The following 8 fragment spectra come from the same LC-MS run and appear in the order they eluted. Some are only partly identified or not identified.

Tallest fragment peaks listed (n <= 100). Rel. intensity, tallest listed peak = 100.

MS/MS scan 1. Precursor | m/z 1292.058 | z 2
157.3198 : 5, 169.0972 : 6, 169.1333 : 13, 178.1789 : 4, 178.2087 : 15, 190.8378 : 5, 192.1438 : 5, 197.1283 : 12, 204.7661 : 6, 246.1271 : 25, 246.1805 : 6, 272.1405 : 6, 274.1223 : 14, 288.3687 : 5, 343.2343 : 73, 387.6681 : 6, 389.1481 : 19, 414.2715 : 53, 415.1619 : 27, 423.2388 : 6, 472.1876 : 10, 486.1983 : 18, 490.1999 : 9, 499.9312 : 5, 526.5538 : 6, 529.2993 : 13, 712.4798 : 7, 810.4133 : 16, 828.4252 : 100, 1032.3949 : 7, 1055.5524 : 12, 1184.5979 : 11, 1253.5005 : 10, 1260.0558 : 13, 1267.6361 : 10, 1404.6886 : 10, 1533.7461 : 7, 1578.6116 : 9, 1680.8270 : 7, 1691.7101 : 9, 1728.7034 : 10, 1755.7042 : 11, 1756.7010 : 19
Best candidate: C(+57.02)LDTYADFEHM(+15.99)EGGIPW(+15.99)DAPVK
Conf.: 0.35
Other contenders: none found
Fragment ions: 169.0972 is internal-AP, 169.1333 is internal-PV-28, 197.1283 is internal-PV, 246.1271 is a2, 246.1805 is y2, 274.1223 is b2, 343.2343 is y3, 389.1481 is b3, 414.2715 is y4, 415.1619 is internal-PW(+15.99)D, 472.1876 is b4-18, 486.1983 is internal-PW(+15.99)DA, 490.1999 is b4, 529.2993 is y5, 810.4133 is y7-18, 828.4252 is y7, 1055.5524 is y10, 1184.5979 is y11, 1260.0558 is precursor-64^2+, 1267.6361 is y12-64, 1404.6886 is y13-64, 1578.6116 is b14-64, 1691.7101 is b15-64, 1755.7042 is b15, 1756.7010 is b15 isotope

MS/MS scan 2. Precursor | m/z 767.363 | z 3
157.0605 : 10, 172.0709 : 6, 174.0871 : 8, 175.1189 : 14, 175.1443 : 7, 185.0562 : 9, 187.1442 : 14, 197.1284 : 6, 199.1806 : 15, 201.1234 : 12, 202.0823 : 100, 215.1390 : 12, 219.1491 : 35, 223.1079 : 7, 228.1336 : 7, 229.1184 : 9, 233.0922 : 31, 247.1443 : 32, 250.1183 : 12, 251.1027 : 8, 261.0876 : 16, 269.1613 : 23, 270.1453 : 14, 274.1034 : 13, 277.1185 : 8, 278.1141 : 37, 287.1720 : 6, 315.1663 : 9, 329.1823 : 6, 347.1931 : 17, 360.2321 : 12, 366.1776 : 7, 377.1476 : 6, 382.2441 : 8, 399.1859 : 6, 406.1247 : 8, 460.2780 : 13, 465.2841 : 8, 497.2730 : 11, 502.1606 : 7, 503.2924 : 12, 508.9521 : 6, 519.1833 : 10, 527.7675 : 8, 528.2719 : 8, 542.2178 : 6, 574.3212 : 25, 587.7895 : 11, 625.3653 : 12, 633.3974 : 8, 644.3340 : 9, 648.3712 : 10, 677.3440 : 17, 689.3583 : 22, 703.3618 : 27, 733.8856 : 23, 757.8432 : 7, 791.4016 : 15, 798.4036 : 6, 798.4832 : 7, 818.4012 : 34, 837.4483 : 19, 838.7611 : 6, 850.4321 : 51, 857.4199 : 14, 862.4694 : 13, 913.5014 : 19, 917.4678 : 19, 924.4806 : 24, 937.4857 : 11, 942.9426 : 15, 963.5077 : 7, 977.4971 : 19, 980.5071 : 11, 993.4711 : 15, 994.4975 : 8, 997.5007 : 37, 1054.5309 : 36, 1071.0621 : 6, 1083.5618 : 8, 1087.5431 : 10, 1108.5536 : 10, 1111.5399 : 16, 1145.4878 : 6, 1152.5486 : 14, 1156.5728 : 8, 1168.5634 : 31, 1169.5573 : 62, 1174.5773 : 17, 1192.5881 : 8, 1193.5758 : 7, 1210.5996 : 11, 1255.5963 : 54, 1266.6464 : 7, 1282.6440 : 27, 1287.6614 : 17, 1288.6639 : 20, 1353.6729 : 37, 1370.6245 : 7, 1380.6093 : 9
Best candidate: SNITGDMN(+0.98)IAIDHVEGELTNR
Conf.: 0.98
Other contenders: none found
Molecular formula: C94H154N28O37S; Cleavages seen: 14 of 20; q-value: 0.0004
Fragment ions: 174.0871 is a2, 175.1189 is y1, 185.0562 is b2-17, 202.0823 is b2, 274.1034 is internal-TGD, 287.1720 is a3, 315.1663 is b3, 329.1823 is internal-NIT, 366.1776 is internal-IDH, 399.1859 is b4-17, 503.2924 is y4, 527.7675 is y9^2+, 528.2719 is y9^2+ isotope, 677.3440 is y12^2+, 689.3583 is y6, 733.8856 is y13^2+, 791.4016 is y14^2+, 818.4012 is y7, 917.4678 is y8, 942.9426 is y17^2+, 993.4711 is y18^2+, 1054.5309 is y9, 1169.5573 is y10, 1282.6440 is y11, 1353.6729 is y12

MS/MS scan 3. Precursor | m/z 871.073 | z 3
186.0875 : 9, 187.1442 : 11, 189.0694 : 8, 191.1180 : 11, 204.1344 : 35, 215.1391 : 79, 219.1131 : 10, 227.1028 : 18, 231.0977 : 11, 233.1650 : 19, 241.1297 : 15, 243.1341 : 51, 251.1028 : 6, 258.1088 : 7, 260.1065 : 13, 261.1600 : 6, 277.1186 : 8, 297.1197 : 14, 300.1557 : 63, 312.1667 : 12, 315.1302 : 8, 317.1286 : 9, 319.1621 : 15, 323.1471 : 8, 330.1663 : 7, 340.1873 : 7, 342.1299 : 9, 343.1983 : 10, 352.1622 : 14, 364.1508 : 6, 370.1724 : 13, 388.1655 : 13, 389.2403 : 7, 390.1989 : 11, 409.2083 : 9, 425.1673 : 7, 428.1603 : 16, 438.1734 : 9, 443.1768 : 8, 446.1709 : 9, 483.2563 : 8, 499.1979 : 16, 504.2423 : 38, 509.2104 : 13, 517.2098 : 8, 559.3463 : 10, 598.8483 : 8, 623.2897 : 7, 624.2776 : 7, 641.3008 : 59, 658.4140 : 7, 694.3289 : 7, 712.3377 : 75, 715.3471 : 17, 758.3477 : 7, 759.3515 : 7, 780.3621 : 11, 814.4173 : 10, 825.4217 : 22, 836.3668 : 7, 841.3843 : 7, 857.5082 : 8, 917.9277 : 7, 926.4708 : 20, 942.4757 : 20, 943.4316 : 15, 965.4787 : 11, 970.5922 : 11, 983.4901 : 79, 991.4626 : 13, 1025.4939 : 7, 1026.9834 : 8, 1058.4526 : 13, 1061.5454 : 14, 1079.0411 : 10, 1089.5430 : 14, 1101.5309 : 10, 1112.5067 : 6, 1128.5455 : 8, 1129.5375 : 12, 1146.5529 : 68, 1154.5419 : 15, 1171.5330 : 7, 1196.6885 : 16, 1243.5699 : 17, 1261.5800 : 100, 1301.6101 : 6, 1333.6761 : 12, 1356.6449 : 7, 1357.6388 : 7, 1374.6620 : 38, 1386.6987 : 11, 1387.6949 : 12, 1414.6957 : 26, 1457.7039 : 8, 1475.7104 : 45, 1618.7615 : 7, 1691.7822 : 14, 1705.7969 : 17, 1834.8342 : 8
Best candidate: IEGAGMAFESE(+14.02)TIDYGTIAHNADGK
Conf.: 0.65
Other contenders: IEGAGMAFE(+14.02)SETIDYGTIAHNADGK (confidence 0.25)
The fragments leave the site open.
Fragment ions, taking the likeliest candidate: 186.0875 is internal-NA, 189.0694 is internal-GM, 191.1180 is internal-AF-28, 204.1344 is y2, 215.1391 is a2, 219.1131 is internal-AF, 231.0977 is internal-SE(+14.02), 243.1341 is b2, 258.1088 is internal-EGA, 260.1065 is internal-AGM, 277.1186 is internal-FE, 300.1557 is b3, 315.1302 is internal-EGAG, 317.1286 is internal-GAGM, 319.1621 is y3, 323.1471 is internal-AHN, 330.1663 is internal-TID, 343.1983 is internal-GTIA, 364.1508 is internal-FES, 390.1989 is y4, 438.1734 is internal-HNAD, 504.2423 is y5, 623.2897 is y6-18, 624.2776 is y6-17, 641.3008 is y6, 694.3289 is y7-18, 712.3377 is y7, 759.3515 is b8-18, 825.4217 is y8, 917.9277 is y17^2+, 926.4708 is y9, 965.4787 is y10-18, 983.4901 is y10, 991.4626 is y18^2+, 1026.9834 is y19^2+, 1112.5067 is y21-17^2+, 1128.5455 is y11-18, 1129.5375 is y11-17, 1146.5529 is y11, 1243.5699 is y12-18, 1261.5800 is y12, 1356.6449 is y13-18, 1357.6388 is y13-17, 1374.6620 is y13, 1457.7039 is y14-18, 1475.7104 is y14, 1618.7615 is y15, 1705.7969 is y16, 1834.8342 is y17

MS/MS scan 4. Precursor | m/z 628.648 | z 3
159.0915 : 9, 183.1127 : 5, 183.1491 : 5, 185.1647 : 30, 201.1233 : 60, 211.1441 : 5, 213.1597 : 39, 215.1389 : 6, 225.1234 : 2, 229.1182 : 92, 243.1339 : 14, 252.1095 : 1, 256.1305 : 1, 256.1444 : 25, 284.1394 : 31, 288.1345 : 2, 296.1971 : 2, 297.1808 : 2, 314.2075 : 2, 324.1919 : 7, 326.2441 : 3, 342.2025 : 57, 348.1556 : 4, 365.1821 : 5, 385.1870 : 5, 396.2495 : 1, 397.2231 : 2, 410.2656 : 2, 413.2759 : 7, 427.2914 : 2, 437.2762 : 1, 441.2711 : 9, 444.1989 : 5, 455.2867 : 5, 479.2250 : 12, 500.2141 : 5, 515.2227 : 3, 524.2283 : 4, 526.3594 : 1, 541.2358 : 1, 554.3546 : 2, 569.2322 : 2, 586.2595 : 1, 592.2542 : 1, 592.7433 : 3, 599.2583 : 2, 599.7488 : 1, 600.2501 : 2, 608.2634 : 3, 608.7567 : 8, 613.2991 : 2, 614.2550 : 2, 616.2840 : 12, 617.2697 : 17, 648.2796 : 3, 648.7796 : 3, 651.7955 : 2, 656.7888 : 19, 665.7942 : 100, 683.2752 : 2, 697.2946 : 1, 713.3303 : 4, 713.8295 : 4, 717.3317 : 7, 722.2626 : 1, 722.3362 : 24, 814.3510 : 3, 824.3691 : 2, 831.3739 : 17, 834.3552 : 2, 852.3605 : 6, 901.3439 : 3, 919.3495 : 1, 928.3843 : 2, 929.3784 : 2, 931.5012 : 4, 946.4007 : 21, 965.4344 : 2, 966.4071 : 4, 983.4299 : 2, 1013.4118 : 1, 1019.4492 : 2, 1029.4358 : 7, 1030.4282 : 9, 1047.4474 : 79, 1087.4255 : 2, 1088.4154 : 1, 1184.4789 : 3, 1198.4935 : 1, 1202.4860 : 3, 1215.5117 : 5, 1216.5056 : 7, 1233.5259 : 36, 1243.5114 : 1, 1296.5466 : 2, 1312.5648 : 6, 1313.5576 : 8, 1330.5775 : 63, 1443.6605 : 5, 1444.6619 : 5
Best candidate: VELVLPWTDNTHNW(+31.99)K
Conf.: 0.45
Other contenders: VEIVLPWTDNTHNW(+31.99)K (confidence 0.45)
I/L variants: identical fragment masses.
Fragment ions, taking the likeliest candidate: 159.0915 is imm. W, 183.1491 is internal-LP-28, 185.1647 is internal-LV-28, 201.1233 is a2, 211.1441 is internal-LP, 213.1597 is internal-LV, 215.1389 is internal-EL-28, 225.1234 is internal-EL-18, 229.1182 is b2, 243.1339 is internal-EL, 252.1095 is internal-HN, 256.1444 is internal-PW-28, 284.1394 is internal-PW, 288.1345 is internal-WT, 314.2075 is a3, 324.1919 is b3-18, 326.2441 is internal-LVL, 342.2025 is b3, 348.1556 is y2-17, 365.1821 is y2, 385.1870 is internal-PWT, 397.2231 is internal-LPW, 413.2759 is a4, 441.2711 is b4, 455.2867 is internal-ELVL, 479.2250 is y3, 500.2141 is internal-PWTD, 515.2227 is y8-18^2+, 524.2283 is y8^2+, 526.3594 is a5, 554.3546 is b5, 599.2583 is y4-17, 608.2634 is y9-18^2+, 608.7567 is y9-17^2+, 614.2550 is internal-PWTDN, 616.2840 is y4, 617.2697 is y9^2+, 656.7888 is y10-18^2+, 665.7942 is y10^2+, 713.3303 is y11-18^2+, 713.8295 is y11-17^2+, 717.3317 is y5, 722.3362 is y11^2+, 814.3510 is y6-17, 831.3739 is y6, 928.3843 is y7-18, 929.3784 is y7-17, 946.4007 is y7, 1029.4358 is y8-18, 1030.4282 is y8-17, 1047.4474 is y8, 1215.5117 is y9-18, 1216.5056 is y9-17, 1233.5259 is y9, 1312.5648 is y10-18, 1313.5576 is y10-17, 1330.5775 is y10, 1443.6605 is y11, 1444.6619 is y11 isotope

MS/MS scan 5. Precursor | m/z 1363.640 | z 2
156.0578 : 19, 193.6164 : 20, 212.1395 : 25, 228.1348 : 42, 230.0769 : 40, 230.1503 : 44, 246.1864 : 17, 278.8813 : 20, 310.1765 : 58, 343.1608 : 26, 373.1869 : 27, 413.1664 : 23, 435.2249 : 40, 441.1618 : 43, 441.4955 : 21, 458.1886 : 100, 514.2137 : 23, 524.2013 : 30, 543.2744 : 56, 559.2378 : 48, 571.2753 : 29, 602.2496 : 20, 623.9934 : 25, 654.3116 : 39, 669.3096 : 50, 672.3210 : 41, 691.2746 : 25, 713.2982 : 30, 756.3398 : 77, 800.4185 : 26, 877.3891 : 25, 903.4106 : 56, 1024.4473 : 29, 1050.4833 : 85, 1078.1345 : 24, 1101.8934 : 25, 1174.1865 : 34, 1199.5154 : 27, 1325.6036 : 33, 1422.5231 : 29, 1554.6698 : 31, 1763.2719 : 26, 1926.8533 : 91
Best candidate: LNDDLTKPFQNDQFFFSSEE(+14.02)YK
Conf.: 0.80
Other contenders: LNDDLTKPFQNDQFFFSSE(+14.02)EYK (confidence 0.10)
The fragments leave the site open.
Fragment ions, taking the likeliest candidate: 212.1395 is internal-TK-18, 228.1348 is b2, 230.0769 is internal-ND, 230.1503 is internal-TK, 310.1765 is y2, 343.1608 is b3, 373.1869 is internal-PFQ, 435.2249 is y3-18, 441.1618 is b4-17, 458.1886 is b4, 543.2744 is a5, 571.2753 is b5, 654.3116 is b6-18, 669.3096 is y5, 672.3210 is b6, 756.3398 is y6, 800.4185 is b7, 903.4106 is y7, 1050.4833 is y8, 1325.6036 is y10, 1554.6698 is y12, 1926.8533 is y15

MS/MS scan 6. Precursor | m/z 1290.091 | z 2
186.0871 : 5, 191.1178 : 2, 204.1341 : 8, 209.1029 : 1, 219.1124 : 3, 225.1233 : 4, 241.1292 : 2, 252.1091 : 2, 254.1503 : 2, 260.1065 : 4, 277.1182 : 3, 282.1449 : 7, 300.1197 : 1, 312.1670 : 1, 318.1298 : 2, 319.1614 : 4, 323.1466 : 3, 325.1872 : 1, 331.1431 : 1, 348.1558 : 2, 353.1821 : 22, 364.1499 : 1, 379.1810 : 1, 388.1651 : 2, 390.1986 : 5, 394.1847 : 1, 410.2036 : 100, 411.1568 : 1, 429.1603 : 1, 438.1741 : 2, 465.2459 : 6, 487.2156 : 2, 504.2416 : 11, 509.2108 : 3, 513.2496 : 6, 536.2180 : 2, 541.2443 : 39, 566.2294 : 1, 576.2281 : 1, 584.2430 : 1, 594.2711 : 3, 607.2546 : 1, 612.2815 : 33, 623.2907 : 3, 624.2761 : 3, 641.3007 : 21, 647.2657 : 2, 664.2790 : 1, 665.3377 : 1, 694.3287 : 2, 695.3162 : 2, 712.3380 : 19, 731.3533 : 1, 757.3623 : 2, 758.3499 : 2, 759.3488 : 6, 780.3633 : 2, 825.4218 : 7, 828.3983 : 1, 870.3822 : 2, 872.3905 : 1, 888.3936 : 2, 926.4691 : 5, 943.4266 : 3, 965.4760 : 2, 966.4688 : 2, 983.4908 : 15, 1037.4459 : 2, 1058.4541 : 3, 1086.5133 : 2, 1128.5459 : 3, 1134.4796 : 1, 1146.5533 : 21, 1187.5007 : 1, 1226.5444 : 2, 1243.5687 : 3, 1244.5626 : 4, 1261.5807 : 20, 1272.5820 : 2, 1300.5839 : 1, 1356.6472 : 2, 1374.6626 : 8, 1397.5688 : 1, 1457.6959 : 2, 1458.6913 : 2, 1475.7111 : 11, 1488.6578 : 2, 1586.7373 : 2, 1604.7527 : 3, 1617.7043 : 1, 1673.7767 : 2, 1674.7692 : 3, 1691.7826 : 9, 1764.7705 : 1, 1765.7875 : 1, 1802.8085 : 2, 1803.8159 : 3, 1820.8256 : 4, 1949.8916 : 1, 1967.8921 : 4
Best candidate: IE(-18.01)GAGMAFESETIDYGTIAHNADGK
Conf.: 0.90
Other contenders: none found
Molecular formula: C111H167N29O40S; Cleavages seen: 22 of 24; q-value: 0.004
Fragment ions: 186.0871 is internal-NA, 191.1178 is internal-AF-28, 204.1341 is y2, 209.1029 is internal-AH, 219.1124 is internal-AF, 225.1233 is b2, 252.1091 is internal-HN, 254.1503 is a3, 260.1065 is internal-AGM, 277.1182 is internal-FE, 282.1449 is b3, 300.1197 is internal-SET-18, 318.1298 is internal-SET, 319.1614 is y3, 323.1466 is internal-AHN, 325.1872 is a4, 331.1431 is internal-AGMA, 348.1558 is internal-AFE, 353.1821 is b4, 364.1499 is internal-FES, 390.1986 is y4, 394.1847 is internal-AHNA, 410.2036 is b5, 438.1741 is internal-HNAD, 487.2156 is y5-17, 504.2416 is y5, 513.2496 is a6, 541.2443 is b6, 594.2711 is b7-18, 612.2815 is b7, 623.2907 is y6-18, 624.2761 is y6-17, 641.3007 is y6, 694.3287 is y7-18, 695.3162 is y7-17, 712.3380 is y7, 731.3533 is a8, 759.3488 is b8, 825.4218 is y8, 870.3822 is b9-18, 888.3936 is b9, 926.4691 is y9, 965.4760 is y10-18, 966.4688 is y10-17, 983.4908 is y10, 1128.5459 is y11-18, 1146.5533 is y11, 1187.5007 is b12-18, 1243.5687 is y12-18, 1244.5626 is y12-17, 1261.5807 is y12, 1300.5839 is b13-18, 1356.6472 is y13-18, 1374.6626 is y13, 1457.6959 is y14-18, 1458.6913 is y14-17, 1475.7111 is y14, 1586.7373 is y15-18, 1604.7527 is y15, 1673.7767 is y16-18, 1674.7692 is y16-17, 1691.7826 is y16, 1802.8085 is y17-18, 1803.8159 is y17-17, 1820.8256 is y17, 1949.8916 is y18-18, 1967.8921 is y18

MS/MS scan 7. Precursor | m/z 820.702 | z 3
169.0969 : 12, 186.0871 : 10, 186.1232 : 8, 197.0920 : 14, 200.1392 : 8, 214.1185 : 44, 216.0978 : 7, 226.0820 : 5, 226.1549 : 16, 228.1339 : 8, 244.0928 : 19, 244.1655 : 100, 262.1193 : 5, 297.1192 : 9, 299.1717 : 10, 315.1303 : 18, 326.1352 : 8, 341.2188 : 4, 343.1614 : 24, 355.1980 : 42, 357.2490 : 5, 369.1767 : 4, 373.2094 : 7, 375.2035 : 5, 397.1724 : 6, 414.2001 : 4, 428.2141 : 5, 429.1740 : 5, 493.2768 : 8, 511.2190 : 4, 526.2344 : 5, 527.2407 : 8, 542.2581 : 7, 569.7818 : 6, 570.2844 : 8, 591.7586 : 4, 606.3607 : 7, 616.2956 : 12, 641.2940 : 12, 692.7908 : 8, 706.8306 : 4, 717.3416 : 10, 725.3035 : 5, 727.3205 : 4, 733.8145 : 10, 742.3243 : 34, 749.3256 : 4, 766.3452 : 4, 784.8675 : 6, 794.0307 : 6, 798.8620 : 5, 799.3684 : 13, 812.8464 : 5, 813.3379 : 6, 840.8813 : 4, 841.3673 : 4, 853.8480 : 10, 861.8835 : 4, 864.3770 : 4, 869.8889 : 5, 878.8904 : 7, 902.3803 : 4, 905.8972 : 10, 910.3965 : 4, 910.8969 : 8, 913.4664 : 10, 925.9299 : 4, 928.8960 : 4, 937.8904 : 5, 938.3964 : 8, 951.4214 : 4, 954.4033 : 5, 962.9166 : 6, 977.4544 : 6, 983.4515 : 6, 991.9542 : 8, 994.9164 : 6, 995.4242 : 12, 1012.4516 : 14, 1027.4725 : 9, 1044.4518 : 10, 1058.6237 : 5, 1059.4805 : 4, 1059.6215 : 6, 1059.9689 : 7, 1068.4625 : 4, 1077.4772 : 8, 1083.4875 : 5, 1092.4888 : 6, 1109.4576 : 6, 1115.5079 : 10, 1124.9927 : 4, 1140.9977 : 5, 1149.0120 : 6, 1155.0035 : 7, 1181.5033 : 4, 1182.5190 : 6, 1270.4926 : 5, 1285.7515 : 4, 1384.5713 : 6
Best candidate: VNEANLIFNIDSDLM(+15.99)TGADEPK with a calcium ion in place of two protons (+37.947 Da); the site is not settled
Conf.: 0.90
Other contenders: none found
Fragment ions: 186.1232 is a2, 197.0920 is b2-17, 214.1185 is b2, 226.1549 is y2-18, 244.0928 is internal-GAD, 244.1655 is y2, 297.1192 is internal-NEA-18, 299.1717 is internal-ANL, 315.1303 is internal-NEA, 326.1352 is b3-17, 341.2188 is internal-NLI, 343.1614 is b3, 355.1980 is y3-18, 373.2094 is y3, 375.2035 is internal-IFN, 397.1724 is b4-17, 414.2001 is b4, 428.2141 is internal-EANL, 429.1740 is internal-NEAN, 511.2190 is b5-17, 616.2956 is y6, 717.3416 is y7, 799.3684 is precursor-64^3+, 853.8480 is y15^2+, 864.3770 is y8, 910.3965 is y16^2+, 910.8969 is y16^2+ isotope, 913.4664 is y9-64, 977.4544 is y9, 1027.4725 is y19-64^2+, 1059.4805 is y19^2+, 1092.4888 is y10

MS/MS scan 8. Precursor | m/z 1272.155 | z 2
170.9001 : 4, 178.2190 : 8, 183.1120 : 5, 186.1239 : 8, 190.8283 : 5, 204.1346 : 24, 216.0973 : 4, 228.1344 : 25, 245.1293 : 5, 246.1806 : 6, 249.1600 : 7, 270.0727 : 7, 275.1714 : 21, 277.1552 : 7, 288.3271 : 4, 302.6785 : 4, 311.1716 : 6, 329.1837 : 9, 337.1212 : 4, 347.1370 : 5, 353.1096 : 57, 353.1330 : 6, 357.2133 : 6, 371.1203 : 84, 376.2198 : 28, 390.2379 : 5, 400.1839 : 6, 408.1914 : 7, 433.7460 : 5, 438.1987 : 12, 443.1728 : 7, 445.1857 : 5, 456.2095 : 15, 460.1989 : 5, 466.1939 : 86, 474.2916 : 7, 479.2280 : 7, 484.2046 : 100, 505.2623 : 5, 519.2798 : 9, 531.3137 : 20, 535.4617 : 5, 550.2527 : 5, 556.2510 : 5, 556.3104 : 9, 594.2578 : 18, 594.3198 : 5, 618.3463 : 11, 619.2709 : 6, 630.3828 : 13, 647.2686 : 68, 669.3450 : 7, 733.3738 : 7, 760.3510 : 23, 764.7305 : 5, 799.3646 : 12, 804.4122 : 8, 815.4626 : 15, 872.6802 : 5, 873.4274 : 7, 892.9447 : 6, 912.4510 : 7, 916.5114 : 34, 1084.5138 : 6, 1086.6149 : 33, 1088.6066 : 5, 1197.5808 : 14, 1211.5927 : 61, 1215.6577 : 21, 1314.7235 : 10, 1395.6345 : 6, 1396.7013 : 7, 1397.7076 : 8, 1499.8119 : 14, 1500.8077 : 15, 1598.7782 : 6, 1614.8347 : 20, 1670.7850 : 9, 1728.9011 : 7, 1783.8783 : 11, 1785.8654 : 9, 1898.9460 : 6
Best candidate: LNLNTMELN(+0.98)GQVEGITGQVGDIVK
Conf.: 0.98
Other contenders: none found
Molecular formula: C108H183N29O39S; Cleavages seen: 14 of 23
Fragment ions: 228.1344 is b2, 246.1806 is y2, 311.1716 is internal-LNT-18, 329.1837 is internal-LNT, 347.1370 is internal-NTM, 400.1839 is internal-N(+0.98)GQV, 474.2916 is y4, 531.3137 is y5, 556.3104 is b5, 630.3828 is y6, 669.3450 is b6-18, 799.3646 is b7-17, 815.4626 is y8, 912.4510 is b8-17, 916.5114 is y9, 1086.6149 is y11, 1215.6577 is y12, 1314.7235 is y13, 1499.8119 is y15, 1500.8077 is y15 isotope, 1614.8347 is y16, 1785.8654 is b17

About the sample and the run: The sample is from Flavobacterium johnsoniae UW101. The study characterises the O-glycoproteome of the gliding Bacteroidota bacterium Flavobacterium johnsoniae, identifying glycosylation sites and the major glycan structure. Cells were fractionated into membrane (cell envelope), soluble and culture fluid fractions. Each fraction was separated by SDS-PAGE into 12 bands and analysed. Sample conditions: strain: UW101; extract: SDS-PAGE gel bands, trypsin digest. For digestion, trypsin was used. The experiment used Orbitrap Fusion Lumos as its mass spectrometer.